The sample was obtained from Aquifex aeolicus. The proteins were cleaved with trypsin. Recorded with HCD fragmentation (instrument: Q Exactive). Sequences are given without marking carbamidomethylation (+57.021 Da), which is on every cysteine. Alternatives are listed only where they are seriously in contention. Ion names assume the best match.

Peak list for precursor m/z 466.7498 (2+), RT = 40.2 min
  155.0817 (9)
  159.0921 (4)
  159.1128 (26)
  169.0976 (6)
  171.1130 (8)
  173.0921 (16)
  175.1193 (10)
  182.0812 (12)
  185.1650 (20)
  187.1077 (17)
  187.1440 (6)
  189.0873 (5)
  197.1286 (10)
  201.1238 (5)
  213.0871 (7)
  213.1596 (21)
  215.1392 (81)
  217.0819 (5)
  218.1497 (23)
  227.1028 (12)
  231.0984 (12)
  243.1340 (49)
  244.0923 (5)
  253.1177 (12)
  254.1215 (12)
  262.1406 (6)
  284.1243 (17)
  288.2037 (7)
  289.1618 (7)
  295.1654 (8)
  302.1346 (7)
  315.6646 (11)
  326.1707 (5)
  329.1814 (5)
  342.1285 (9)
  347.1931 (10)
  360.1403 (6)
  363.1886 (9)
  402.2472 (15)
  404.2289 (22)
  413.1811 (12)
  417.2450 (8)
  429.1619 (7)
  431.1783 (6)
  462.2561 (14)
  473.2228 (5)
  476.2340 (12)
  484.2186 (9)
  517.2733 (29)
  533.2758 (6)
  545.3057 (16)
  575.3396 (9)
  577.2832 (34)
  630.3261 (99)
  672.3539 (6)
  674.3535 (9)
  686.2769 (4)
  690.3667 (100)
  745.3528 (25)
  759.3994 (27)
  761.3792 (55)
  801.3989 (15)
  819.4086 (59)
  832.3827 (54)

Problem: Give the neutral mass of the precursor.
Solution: Computed: 931.485 Da. Method: (m/z − 1.00728) × 2.

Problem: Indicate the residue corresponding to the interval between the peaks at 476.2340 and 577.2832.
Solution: They sit 101.0492 apart, and that matches threonine (T) (residue mass 101.0477).

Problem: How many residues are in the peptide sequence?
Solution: 8 residues long.

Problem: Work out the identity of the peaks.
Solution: 218.1497 = y2 +AK, 347.1931 = y3 +E, 476.2340 = y4 +E, 577.2832 = y5 +T, 690.3667 = y6 +L, 819.4086 = y7 +E, 243.1340 = b2 +IE, 201.1238 = y2-NH3, 329.1814 = y3-H2O, 672.3539 = y6-H2O, 801.3989 = y7-H2O, 215.1392 = a2, 342.1285 = internal TEE-H2O, 360.1403 = internal TEE, 431.1783 = internal TEEA, 473.2228 = internal ELTE

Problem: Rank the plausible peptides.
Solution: IELTEEAK, confident

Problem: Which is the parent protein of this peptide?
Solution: Chaperone protein ClpB (clpB, O67588), residues 921 to 928.

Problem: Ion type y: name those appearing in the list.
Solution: y2, y3, y4, y5, y6 and y7.